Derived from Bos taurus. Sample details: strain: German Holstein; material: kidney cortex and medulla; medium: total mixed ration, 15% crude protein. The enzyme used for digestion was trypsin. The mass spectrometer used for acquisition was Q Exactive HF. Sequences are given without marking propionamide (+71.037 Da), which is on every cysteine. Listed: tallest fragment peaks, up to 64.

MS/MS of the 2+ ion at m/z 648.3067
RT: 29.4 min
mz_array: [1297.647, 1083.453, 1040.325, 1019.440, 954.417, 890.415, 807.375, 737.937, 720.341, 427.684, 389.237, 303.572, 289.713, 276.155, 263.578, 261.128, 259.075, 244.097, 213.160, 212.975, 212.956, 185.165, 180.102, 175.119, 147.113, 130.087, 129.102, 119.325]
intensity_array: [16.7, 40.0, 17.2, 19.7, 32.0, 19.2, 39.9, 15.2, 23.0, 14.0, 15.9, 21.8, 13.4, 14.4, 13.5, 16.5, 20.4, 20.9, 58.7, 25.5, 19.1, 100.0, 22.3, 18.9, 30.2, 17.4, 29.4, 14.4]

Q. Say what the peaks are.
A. y_1 (147.113); y_2 (276.155); y_3 (389.237); y_6 (720.341); y_7 (807.375); y_8 (954.417); y_9 (1083.453); b_2 (213.160); y_1-H2O (129.102); y_1-NH3 (130.087); y_8-CH4SO (890.415); a_2 (185.165)

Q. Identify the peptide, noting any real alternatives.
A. VLEM(ox)SSEDLEK
How sure: 99%

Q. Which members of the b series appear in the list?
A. b2.

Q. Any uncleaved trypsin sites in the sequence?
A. None.

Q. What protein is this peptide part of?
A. glucuronosyltransferase (UGT1A6, A0AAA9T4Q6), residues 436 to 446 (other genes whose proteins hold it: 1).

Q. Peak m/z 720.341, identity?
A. m/z 720.341 is labelled y_6, which refers to the last 6 residues (SEDLEK), charge 1+.